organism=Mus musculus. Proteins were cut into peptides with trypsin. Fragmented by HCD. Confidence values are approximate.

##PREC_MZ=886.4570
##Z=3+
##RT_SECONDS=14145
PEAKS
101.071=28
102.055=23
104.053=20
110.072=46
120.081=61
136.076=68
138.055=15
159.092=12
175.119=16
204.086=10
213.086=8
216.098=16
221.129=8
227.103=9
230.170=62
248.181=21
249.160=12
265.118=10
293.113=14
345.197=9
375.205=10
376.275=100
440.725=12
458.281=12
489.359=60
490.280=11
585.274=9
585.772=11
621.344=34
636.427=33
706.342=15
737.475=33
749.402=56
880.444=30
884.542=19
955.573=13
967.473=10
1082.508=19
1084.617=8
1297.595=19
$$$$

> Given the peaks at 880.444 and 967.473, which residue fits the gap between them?
Spacing 87.029 -> serine (S), residue mass 87.032.

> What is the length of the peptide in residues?
18 amino acid residues.

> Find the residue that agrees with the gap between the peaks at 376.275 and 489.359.
The observed gap, 113.084, agrees with the residue mass of leucine or isoleucine (L/I), 113.084.

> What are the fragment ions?
imm Q (101.071), imm E (102.055), imm M (104.053), imm F (120.081), imm Y (136.076), int. SQ (216.098), tag ion (230.170), int. YE-CO (265.118), int. YE (293.113), b1+ (345.197), y1+ (376.275), b2+ (458.281), y2+ (489.359), b3+ (621.344), y3+ (636.427), y4+ (737.475), b4+ (749.402), b5+ (880.444), y5+ (884.542), y6+ (955.573), b6+ (967.473), b7+ (1082.508), y7+ (1084.617), b9+ (1297.595)

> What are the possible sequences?
(tmt)-DLYQMSDSQLYEAFTFLK(tmt), probability 99%

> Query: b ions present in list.
b1, b2, b3, b4, b5, b6, b7 and b9.